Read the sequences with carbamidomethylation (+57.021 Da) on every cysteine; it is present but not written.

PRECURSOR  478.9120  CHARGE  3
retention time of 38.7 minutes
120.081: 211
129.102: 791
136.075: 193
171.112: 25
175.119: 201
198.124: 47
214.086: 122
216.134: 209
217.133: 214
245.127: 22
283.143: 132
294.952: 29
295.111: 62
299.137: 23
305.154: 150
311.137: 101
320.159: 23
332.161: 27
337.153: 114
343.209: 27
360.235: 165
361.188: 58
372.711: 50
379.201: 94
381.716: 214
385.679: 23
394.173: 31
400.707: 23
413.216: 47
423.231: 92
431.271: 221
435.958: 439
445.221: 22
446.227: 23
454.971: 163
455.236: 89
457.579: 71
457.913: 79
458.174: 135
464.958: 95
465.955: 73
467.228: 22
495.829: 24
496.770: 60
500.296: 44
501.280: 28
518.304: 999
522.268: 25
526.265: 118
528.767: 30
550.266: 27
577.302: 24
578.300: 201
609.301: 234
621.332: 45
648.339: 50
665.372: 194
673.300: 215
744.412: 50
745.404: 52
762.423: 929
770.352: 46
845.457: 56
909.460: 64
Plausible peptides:
1) SKYFM(+15.99)PFSAGKR, very high
Monoisotopic mass: 1433.7126 Da | Precursor mass error: +1.1 ppm | Protein match: Cytochrome P450 2C9 (CYP2C9, P11712) | Location: 422-433
Marked peaks:
120.081	Imm-F
136.075	Imm-Y
175.119	y1
198.124	b2-H2O
216.134	b2
217.133	int PF-CO
245.127	int PF
283.143	int YF-CO
295.111	int FM(+15.99)
311.137	int YF
332.161	int PFS
337.153	b5++
343.209	y3-NH3
360.235	y3
361.188	b3-H2O
372.711	y7-H2O++
379.201	b3
381.716	y7++
385.679	b6++
423.231	y8-CH4SO++
431.271	y4
446.227	y8-H2O++
455.236	y8++
457.579	precursor-CH4SO+++
457.913	precursor-CH4SO+++ 13C
458.174	int YFM(+15.99)
496.770	y9-CH4SO++
500.296	y5-H2O
501.280	y5-NH3
518.304	y5
526.265	b4
528.767	y9++
609.301	b5-CH4SO
648.339	y6-NH3
665.372	y6
673.300	b5
744.412	y7-H2O
745.404	y7-NH3
762.423	y7
770.352	b6
845.457	y8-CH4SO
909.460	y8

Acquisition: The sample was sourced from Homo sapiens. The enzyme used for digestion was trypsin. Fragmentation = HCD.